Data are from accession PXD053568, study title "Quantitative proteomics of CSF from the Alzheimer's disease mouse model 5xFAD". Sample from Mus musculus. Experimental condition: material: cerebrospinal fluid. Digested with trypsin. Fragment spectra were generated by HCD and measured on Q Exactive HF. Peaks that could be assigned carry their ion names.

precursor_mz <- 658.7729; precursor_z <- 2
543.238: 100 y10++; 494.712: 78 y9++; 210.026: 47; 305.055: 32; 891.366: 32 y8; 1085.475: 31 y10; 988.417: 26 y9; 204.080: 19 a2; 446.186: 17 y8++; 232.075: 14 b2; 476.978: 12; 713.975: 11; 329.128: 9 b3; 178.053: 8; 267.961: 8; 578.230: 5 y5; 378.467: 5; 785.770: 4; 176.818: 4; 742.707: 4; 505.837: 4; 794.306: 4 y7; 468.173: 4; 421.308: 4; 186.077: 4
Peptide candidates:
1) C(cam)APPPTDC(cam)EGGR - very likely
Theoretical neutral mass: 1315.5285 Da
Mass error: +2.1 ppm
Backbone bonds with an ion: 5 of 11
Protein: Serine protease HTRA1 (Htra1, Q9R118)
Location: 46-57
Neutral mass: 1315.531 Da